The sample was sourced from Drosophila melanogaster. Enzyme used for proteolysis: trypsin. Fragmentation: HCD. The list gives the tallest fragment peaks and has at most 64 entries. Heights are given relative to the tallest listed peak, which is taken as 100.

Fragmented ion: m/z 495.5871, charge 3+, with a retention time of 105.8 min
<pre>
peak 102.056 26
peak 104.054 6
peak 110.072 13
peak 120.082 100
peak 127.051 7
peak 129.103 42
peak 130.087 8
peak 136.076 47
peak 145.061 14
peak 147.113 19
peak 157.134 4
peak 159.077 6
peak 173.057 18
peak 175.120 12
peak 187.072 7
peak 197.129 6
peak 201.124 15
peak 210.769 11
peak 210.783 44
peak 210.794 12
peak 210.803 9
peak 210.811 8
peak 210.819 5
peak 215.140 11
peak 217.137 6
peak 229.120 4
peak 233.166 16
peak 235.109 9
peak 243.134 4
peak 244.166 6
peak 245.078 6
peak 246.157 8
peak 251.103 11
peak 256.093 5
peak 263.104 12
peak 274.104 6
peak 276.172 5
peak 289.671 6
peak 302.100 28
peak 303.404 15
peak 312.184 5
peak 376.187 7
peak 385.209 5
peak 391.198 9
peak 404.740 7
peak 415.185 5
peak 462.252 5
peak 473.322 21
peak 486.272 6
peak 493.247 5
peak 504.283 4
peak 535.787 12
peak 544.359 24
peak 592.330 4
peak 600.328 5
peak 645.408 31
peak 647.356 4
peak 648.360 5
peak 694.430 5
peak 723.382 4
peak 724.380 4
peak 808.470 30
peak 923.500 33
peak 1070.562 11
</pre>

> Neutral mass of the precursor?
(m/z − 1.00728) × 3 = 1483.739 Da.

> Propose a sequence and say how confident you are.
N[Deamidated]GELFDYTAGLKR, probability 0.98

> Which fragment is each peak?
imm F 120.082 | imm Y 136.076 | y8 923.500 | y6 645.408 | y7 808.470 | b3 302.100 | imm E 102.056 | y5 544.359 | y4 473.322 | b2 173.057 | a2 145.061 | internal-FD 263.104 | y1 175.120 | y9++ 535.787 | internal-EL-CO 215.140 | y9 1070.562 | internal-FD-CO 235.109 | internal-GE 187.072 | internal-LFD 376.187 | y7++ 404.740 | internal-GE-CO 159.077 | a3 274.104 | b4 415.185 | y8++ 462.252 | internal-EL 243.134 | y10++ 592.330